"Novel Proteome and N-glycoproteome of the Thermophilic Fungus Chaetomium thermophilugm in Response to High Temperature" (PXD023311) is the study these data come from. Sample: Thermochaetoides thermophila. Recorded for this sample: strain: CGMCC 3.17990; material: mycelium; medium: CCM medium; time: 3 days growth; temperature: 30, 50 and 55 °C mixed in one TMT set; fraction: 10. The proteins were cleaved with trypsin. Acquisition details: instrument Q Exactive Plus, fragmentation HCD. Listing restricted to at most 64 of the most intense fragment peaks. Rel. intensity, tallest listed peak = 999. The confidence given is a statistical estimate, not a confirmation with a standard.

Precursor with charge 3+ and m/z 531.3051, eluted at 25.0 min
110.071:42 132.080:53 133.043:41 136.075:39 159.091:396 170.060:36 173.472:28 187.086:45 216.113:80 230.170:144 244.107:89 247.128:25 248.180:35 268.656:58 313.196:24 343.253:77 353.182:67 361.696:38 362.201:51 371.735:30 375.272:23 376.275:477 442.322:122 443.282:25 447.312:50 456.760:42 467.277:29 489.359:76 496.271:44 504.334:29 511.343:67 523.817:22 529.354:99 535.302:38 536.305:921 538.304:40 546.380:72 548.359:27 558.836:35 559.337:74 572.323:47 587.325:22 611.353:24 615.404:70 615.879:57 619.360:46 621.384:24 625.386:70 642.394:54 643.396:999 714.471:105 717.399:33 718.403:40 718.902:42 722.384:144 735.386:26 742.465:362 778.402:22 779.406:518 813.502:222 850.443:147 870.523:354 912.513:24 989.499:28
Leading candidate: [TMT6plex]-LVSNVAGWC[Carbamidomethyl]K[TMT6plex] 99%
Modified residues: a TMT 6/10/11-plex tag on the N-terminus, carbamidomethylation on C9 and a TMT 6/10/11-plex tag on K10 | Molecular formula: C66[13C]8H120N16[15N]2O18S | Monoisotopic mass: 1590.8958 Da | Mass error: -1.4 ppm | Backbone bonds with an ion: 9 of 9 | Measured neutral mass: 1590.893 Da
Peak identities: C(cam) immonium at 133.04, W immonium at 159.09, internal-GW-CO at 216.11, whole tag at 230.17, internal-GW at 244.11, y2²⁺ at 268.66, b1 at 343.25, y3-NH3²⁺ at 353.18, y3²⁺ at 361.70, y1 at 376.28, b2 at 442.32, b3-H2O at 511.34, b3 at 529.35, y2 at 536.31, a4 at 615.40, b4-H2O at 625.39, b4 at 643.40, a5 at 714.47, y3 at 722.38, b5 at 742.47, y4 at 779.41, b6 at 813.50, y5 at 850.44, b7 at 870.52